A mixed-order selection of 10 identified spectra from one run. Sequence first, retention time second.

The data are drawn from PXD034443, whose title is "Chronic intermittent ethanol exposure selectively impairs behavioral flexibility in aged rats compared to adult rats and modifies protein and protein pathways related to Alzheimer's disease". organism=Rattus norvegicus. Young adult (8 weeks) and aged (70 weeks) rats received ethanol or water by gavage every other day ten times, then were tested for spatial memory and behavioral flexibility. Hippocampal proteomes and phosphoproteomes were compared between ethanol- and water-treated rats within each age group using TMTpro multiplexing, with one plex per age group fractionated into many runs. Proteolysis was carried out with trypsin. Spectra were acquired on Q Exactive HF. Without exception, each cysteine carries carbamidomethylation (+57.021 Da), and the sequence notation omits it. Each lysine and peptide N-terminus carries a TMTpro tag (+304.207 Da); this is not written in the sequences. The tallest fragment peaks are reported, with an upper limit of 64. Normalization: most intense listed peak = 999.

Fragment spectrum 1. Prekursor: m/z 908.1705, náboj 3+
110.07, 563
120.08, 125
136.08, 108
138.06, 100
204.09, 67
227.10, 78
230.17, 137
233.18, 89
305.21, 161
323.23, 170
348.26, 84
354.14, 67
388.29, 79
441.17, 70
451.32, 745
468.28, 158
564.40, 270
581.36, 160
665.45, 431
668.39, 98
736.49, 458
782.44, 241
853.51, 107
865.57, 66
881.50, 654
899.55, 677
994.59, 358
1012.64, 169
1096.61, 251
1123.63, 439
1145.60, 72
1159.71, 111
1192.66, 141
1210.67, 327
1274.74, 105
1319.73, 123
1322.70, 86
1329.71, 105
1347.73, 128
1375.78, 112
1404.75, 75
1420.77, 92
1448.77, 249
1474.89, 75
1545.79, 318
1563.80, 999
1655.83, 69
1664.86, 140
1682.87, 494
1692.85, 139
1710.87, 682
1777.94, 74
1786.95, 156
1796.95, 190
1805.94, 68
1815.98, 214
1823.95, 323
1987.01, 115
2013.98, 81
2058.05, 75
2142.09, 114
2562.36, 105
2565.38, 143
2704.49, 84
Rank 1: YLSNVIESHTDFIYATIK, 0.99
What each peak is:
- 110.07: imm(H)
- 120.08: imm(F)
- 136.08: imm(Y)
- 305.21: whole tag
- 354.14: internal ESH
- 441.17: internal SHTD
- 451.32: y1
- 468.28: b1
- 564.40: y2
- 581.36: b2
- 665.45: y3
- 668.39: b3
- 736.49: y4
- 782.44: b4
- 853.51: a5
- 881.50: b5
- 899.55: y5
- 994.59: b6
- 1012.64: y6
- 1123.63: b7
- 1159.71: y7
- 1192.66: b8-18
- 1210.67: b8
- 1274.74: y8
- 1319.73: a9
- 1329.71: b9-18
- 1347.73: b9
- 1375.78: y9
- 1420.77: a10
- 1448.77: b10
- 1545.79: b11-18
- 1563.80: b11
- 1682.87: a12
- 1692.85: b12-18
- 1710.87: b12
- 1805.94: b13-18
- 1823.95: b13
- 1987.01: b14
- 2058.05: b15
Elution time: 89.5 minutes

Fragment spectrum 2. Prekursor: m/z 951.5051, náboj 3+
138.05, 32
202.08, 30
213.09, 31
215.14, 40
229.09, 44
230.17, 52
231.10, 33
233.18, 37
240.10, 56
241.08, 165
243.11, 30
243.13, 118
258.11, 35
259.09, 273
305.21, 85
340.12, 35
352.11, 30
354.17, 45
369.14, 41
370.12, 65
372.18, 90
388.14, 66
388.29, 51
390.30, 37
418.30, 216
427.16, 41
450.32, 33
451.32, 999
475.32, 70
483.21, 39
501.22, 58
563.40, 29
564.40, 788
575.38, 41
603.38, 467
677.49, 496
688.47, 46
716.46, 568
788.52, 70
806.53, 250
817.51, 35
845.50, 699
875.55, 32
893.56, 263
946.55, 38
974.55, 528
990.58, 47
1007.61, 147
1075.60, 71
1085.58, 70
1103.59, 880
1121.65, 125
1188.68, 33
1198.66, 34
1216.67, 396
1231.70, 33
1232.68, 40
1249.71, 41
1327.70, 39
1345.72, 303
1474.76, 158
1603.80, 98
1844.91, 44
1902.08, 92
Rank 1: LGQLEEELEEEQNNSELLK, 0.99
What each peak is:
- 202.08: internal NS
- 215.14: internal LE-28
- 229.09: internal NN
- 231.10: internal EE-28
- 240.10: internal EQ-18
- 241.08: internal EE-18
- 243.11: internal QN
- 243.13: internal LE
- 258.11: internal EQ
- 259.09: internal EE
- 305.21: whole tag
- 354.17: internal LEE-18
- 370.12: internal EEE-18
- 372.18: internal LEE
- 388.14: internal EEE
- 390.30: a1
- 418.30: b1
- 451.32: y1
- 475.32: b2
- 501.22: internal LEEE
- 564.40: y2
- 575.38: a3
- 603.38: b3
- 677.49: y3
- 688.47: a4
- 716.46: b4
- 788.52: y4-18
- 806.53: y4
- 817.51: a5
- 845.50: b5
- 875.55: y5-18
- 893.56: y5
- 946.55: a6
- 974.55: b6
- 990.58: y6-17
- 1007.61: y6
- 1075.60: a7
- 1085.58: b7-18
- 1103.59: b7
- 1121.65: y7
- 1188.68: a8
- 1198.66: b8-18
- 1216.67: b8
- 1231.70: y8-18
- 1232.68: y8-17
- 1249.71: y8
- 1327.70: b9-18
- 1345.72: b9
- 1474.76: b10
- 1603.80: b11
Elution time: 93.0 minutes

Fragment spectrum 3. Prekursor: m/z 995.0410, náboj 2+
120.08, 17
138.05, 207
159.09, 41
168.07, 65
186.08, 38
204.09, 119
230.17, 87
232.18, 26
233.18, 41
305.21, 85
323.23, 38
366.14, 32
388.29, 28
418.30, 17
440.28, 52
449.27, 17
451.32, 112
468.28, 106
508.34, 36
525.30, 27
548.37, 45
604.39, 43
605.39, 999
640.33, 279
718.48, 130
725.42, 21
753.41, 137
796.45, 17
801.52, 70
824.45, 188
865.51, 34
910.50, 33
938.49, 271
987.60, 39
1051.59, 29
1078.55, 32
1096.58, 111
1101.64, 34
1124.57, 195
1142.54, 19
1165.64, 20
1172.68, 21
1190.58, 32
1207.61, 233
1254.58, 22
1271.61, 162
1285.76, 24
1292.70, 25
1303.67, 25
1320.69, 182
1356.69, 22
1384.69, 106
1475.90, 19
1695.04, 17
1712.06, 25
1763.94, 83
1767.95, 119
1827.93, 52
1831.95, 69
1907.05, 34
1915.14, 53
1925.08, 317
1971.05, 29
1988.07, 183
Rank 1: YGDLANWM[Oxidation]IPGK, 0.99
What each peak is:
- 159.09: imm(W)
- 305.21: whole tag
- 440.28: a1
- 451.32: y1
- 468.28: b1
- 508.34: y2
- 525.30: b2
- 605.39: y3
- 640.33: b3
- 718.48: y4
- 725.42: a4
- 753.41: b4
- 796.45: a5
- 801.52: y5-64
- 824.45: b5
- 865.51: y5
- 910.50: a6
- 938.49: b6
- 987.60: y6-64
- 1051.59: y6
- 1096.58: a7
- 1101.64: y7-64
- 1124.57: b7
- 1165.64: y7
- 1172.68: y8-64
- 1207.61: b8-64
- 1254.58: b8-17
- 1271.61: b8
- 1285.76: y9-64
- 1320.69: b9-64
- 1356.69: a9
- 1384.69: b9
Elution time: 82.1 minutes

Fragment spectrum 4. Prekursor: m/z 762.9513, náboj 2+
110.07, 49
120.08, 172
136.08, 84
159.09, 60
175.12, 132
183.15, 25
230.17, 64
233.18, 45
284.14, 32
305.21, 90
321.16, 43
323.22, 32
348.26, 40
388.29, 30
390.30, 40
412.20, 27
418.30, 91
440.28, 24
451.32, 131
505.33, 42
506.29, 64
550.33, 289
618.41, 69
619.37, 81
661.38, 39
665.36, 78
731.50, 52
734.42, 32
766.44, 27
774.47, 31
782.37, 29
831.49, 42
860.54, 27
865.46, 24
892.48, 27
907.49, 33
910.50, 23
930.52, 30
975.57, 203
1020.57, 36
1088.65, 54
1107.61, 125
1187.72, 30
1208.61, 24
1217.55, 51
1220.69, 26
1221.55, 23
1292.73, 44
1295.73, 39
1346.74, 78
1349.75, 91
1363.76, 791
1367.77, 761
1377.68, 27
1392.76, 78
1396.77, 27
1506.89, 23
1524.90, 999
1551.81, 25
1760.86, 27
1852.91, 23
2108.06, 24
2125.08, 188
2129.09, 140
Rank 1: LSLLEDIVYR, 0.99
What each peak is:
- 136.08: imm(Y)
- 175.12: y1
- 305.21: whole tag
- 321.16: y2-17
- 390.30: a1
- 418.30: b1
- 505.33: b2
- 550.33: y4
- 618.41: b3
- 665.36: y5
- 731.50: b4
- 860.54: b5
- 907.49: y7
- 975.57: b6
- 1020.57: y8
- 1088.65: b7
- 1107.61: y9
- 1187.72: b8
- 1524.90: p
Elution time: 97.2 minutes

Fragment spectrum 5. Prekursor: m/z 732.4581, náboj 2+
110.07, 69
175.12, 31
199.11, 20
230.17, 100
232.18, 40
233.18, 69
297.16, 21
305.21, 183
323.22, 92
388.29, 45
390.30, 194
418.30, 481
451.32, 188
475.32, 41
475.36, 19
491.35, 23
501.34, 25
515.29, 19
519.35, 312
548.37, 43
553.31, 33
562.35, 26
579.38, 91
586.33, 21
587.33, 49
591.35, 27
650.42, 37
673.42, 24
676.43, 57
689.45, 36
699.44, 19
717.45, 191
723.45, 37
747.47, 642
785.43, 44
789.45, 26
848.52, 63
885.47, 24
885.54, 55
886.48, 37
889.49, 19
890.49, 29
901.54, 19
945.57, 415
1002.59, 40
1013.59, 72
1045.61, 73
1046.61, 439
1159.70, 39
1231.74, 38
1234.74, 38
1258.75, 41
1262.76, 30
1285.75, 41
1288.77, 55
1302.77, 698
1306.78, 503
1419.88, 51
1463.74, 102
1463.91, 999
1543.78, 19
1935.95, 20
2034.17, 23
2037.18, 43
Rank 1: ITPTPAQK, 0.99
What each peak is:
- 199.11: internal TP
- 297.16: internal PAQ
- 305.21: whole tag
- 390.30: a1
- 418.30: b1
- 451.32: y1
- 491.35: a2
- 501.34: b2-18
- 515.29: y7-17^2+
- 519.35: b2
- 562.35: y2-17
- 579.38: y2
- 650.42: y3
- 689.45: a4
- 699.44: b4-18
- 717.45: b4
- 723.45: p-18^2+
- 747.47: y4
- 848.52: y5
- 885.54: b6
- 945.57: y6
- 1013.59: b7
- 1046.61: y7
- 1463.91: p
Elution time: 44.4 minutes

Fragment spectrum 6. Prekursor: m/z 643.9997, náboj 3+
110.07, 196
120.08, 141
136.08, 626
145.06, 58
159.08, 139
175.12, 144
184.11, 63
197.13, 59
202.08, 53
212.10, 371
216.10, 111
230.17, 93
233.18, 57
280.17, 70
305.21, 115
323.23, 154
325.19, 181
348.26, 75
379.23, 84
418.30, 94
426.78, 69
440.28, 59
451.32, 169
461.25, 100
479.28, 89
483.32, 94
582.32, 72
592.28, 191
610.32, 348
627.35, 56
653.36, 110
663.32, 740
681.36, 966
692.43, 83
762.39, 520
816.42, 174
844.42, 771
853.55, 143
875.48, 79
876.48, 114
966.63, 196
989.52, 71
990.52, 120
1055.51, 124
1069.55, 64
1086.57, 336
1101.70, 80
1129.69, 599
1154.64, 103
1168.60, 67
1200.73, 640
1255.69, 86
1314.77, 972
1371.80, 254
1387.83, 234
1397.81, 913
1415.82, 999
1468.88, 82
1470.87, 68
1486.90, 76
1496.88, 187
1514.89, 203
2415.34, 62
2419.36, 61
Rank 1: SSMAYPNLVAMASQR, 0.99
What each peak is:
- 136.08: imm(Y)
- 175.12: y1
- 305.21: whole tag
- 325.19: internal PNL
- 461.25: y4
- 479.28: b2
- 582.32: a3
- 592.28: y5
- 610.32: b3
- 653.36: a4
- 663.32: y6
- 681.36: b4
- 762.39: y7
- 816.42: a5
- 844.42: b5
- 875.48: y8
- 989.52: y9
- 1055.51: b7
- 1069.55: y10-17
- 1086.57: y10
- 1168.60: b8
Elution time: 74.8 minutes

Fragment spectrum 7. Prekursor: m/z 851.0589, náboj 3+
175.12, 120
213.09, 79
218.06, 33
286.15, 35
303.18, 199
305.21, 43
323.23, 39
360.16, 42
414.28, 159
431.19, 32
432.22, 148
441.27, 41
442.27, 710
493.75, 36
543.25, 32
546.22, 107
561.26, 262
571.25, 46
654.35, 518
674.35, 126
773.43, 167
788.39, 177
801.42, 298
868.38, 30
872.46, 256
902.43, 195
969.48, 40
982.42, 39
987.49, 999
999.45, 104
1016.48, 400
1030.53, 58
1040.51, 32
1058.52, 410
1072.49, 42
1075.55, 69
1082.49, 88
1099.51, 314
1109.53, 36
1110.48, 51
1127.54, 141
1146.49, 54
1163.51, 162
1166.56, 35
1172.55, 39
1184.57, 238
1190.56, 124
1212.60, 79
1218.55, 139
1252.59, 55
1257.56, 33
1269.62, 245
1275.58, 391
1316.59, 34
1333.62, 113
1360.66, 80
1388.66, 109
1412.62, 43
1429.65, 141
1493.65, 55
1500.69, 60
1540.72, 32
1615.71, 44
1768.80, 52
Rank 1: HPDFADACGLM[Oxidation]NNNIEEQR, 0.99
What each peak is:
- 175.12: y1
- 213.09: internal PD
- 218.06: internal CG
- 286.15: y2-17
- 303.18: y2
- 305.21: whole tag
- 360.16: internal PDF
- 414.28: a1
- 431.19: internal PDFA
- 432.22: y3
- 442.27: b1
- 543.25: y4-18
- 546.22: internal PDFAD
- 561.26: y4
- 654.35: b3
- 674.35: y5
- 773.43: a4
- 788.39: y6
- 801.42: b4
- 872.46: b5
- 902.43: y7
- 969.48: b6-18
- 987.49: b6
- 999.45: y8-17
- 1016.48: y8
- 1030.53: a7
- 1040.51: b7-18
- 1058.52: b7
- 1099.51: y9-64
- 1146.49: y9-17
- 1163.51: y9
- 1190.56: a8
- 1212.60: y10-64
- 1218.55: b8
- 1257.56: b9-18
- 1269.62: y11-64
- 1275.58: b9
- 1316.59: y11-17
- 1333.62: y11
- 1360.66: a10
- 1388.66: b10
- 1429.65: y12-64
- 1493.65: y12
- 1500.69: y13-64
- 1615.71: y14-64
Elution time: 46.9 minutes

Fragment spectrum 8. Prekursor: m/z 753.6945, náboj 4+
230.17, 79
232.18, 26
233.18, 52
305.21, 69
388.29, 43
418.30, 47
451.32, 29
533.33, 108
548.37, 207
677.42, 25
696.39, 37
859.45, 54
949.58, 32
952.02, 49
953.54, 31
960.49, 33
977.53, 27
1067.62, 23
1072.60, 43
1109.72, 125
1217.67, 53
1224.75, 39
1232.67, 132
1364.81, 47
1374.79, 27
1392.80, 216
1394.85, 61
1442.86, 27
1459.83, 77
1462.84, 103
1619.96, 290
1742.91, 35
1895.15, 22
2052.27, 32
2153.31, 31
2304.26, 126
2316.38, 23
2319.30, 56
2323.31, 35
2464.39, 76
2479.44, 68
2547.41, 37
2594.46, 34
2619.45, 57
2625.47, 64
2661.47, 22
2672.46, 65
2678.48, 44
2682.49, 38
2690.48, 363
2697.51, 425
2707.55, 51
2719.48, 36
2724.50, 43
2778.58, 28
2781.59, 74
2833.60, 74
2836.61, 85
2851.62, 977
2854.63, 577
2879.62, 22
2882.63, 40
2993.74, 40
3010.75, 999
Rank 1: LDYYTKPQGLDKEPK, 0.99
What each peak is:
- 305.21: whole tag
- 418.30: b1
- 451.32: y1
- 533.33: b2
- 548.37: y2
- 677.42: y3
- 696.39: b3
- 859.45: b4
- 952.02: b11^2+
- 960.49: b5
- 1109.72: y4
- 1224.75: y5
- 1364.81: a6
- 1374.79: b6-18
- 1392.80: b6
- 1394.85: y7
- 1619.96: y9
- 2052.27: y10
- 2153.31: y11
- 2316.38: y12
- 2464.39: b13
- 2479.44: y13
- 2594.46: y14
Elution time: 57.4 minutes

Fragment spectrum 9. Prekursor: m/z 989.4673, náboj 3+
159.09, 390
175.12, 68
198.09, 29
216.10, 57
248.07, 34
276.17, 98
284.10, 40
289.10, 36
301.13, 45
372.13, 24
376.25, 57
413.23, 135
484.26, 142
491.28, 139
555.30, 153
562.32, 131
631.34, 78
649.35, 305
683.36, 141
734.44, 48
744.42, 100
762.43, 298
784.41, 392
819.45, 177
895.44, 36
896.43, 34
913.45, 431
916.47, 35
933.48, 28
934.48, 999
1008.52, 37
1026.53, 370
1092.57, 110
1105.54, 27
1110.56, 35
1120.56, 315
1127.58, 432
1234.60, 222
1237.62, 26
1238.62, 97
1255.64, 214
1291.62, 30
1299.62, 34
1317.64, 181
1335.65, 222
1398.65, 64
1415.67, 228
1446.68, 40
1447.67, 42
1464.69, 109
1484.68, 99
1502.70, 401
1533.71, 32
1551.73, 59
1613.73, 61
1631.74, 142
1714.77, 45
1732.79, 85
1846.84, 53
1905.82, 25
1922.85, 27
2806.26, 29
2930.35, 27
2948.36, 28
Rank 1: ADASLGDWNTESCQTLETQAAHTR, 0.99
What each peak is:
- 159.09: imm(W)
- 175.12: y1
- 198.09: internal NT-18
- 216.10: internal NT
- 248.07: internal SC
- 276.17: y2
- 289.10: internal CQ
- 301.13: internal WN
- 376.25: b1
- 413.23: y3
- 484.26: y4
- 491.28: b2
- 555.30: y5
- 562.32: b3
- 631.34: b4-18
- 649.35: b4
- 683.36: y6
- 734.44: a5
- 744.42: b5-18
- 762.43: b5
- 784.41: y7
- 819.45: b6
- 895.44: y8-18
- 896.43: y8-17
- 913.45: y8
- 916.47: b7-18
- 934.48: b7
- 1008.52: y9-18
- 1026.53: y9
- 1092.57: a8
- 1110.56: y10-17
- 1120.56: b8
- 1127.58: y10
- 1234.60: b9
- 1237.62: y11-18
- 1238.62: y11-17
- 1255.64: y11
- 1317.64: b10-18
- 1335.65: b10
- 1398.65: y12-17
- 1415.67: y12
- 1446.68: b11-18
- 1447.67: b11-17
- 1464.69: b11
- 1484.68: y13-18
- 1502.70: y13
- 1533.71: b12-18
- 1551.73: b12
- 1613.73: y14-18
- 1631.74: y14
- 1714.77: y15-18
- 1732.79: y15
- 1846.84: y16
- 1922.85: b15-18
Elution time: 58.6 minutes

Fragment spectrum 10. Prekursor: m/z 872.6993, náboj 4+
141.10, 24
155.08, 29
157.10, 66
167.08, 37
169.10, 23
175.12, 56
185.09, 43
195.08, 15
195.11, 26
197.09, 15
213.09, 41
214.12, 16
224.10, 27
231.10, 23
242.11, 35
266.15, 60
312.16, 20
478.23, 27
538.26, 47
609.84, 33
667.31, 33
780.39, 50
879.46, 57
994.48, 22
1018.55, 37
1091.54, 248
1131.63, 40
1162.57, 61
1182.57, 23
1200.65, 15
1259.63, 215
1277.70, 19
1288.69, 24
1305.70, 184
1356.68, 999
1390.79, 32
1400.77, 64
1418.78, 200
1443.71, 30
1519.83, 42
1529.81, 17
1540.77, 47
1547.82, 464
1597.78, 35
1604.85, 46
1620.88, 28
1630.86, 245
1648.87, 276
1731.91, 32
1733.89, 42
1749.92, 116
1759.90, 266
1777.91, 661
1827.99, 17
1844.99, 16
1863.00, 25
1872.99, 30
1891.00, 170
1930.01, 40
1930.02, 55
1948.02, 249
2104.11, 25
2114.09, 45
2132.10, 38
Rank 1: GRLEEELSSLETELGPSPPAPDVLEFTDR, 0.99
What each peak is:
- 141.10: internal PA-28
- 155.08: internal GP
- 157.10: internal PS-28
- 167.08: internal PS-18
- 169.10: internal PA
- 175.12: y1
- 185.09: internal PS
- 195.11: internal PP
- 213.09: internal PD
- 224.10: internal GPS-18
- 231.10: internal ET
- 242.11: internal GPS
- 266.15: internal PPA
- 312.16: internal PDV
- 478.23: internal PPAPD
- 538.26: y4
- 609.84: b8^2+
- 667.31: y5
- 780.39: y6
- 879.46: y7
- 994.48: y8
- 1018.55: b6
- 1091.54: y9
- 1131.63: b7
- 1162.57: y10
- 1200.65: b8-18
- 1259.63: y11
- 1277.70: a9
- 1305.70: b9
- 1356.68: y12
- 1390.79: a10
- 1400.77: b10-18
- 1418.78: b10
- 1443.71: y13
- 1519.83: a11
- 1529.81: b11-18
- 1540.77: y14
- 1547.82: b11
- 1597.78: y15
- 1620.88: a12
- 1630.86: b12-18
- 1648.87: b12
- 1749.92: a13
- 1759.90: b13-18
- 1777.91: b13
- 1863.00: a14
- 1872.99: b14-18
- 1891.00: b14
- 1930.01: b15-18
- 1948.02: b15
- 2104.11: a17
- 2114.09: b17-18
- 2132.10: b17
Elution time: 96.9 minutes